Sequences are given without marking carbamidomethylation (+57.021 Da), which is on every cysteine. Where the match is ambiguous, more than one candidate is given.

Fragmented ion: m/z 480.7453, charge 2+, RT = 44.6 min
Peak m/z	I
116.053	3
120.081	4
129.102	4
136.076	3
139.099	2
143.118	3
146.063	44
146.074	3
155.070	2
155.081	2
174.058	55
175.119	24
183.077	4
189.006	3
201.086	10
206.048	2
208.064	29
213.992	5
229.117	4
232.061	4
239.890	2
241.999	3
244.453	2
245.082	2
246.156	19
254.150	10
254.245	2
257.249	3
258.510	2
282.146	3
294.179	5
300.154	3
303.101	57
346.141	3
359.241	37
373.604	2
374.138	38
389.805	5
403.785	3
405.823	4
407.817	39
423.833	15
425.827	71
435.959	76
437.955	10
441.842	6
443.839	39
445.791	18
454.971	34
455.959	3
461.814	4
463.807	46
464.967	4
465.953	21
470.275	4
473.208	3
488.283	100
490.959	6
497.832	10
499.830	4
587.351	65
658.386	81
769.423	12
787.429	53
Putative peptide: [Acetyl]-MEAVELAR
Conf.: firm
Formula: C40H69N11O14S
Calculated monoisotopic mass: 959.4746 Da
Precursor error: +1.5 ppm
Cleavages seen: 7 of 7
From protein: E3 ubiquitin-protein ligase TRIM17 (TRIM17, Q9Y577)
Measured neutral mass: 959.476 Da
Order taken from the database: none
Annotated peaks:
ion	m/z
a1	146.063
b1	174.058
y1	175.119
int. EA-H2O	183.077
int. EA	201.086
int. VE	229.117
y2	246.156
int. EAV-H2O	282.146
y5^2	294.179
int. EAV	300.154
b2	303.101
a3	346.141
y3	359.241
b3	374.138
y4-H2O	470.275
b4	473.208
y4	488.283
y5	587.351
y6	658.386
y7-H2O	769.423
y7	787.429

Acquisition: Species of origin: Homo sapiens. The proteins were cleaved with trypsin. Fragment ions were generated by HCD.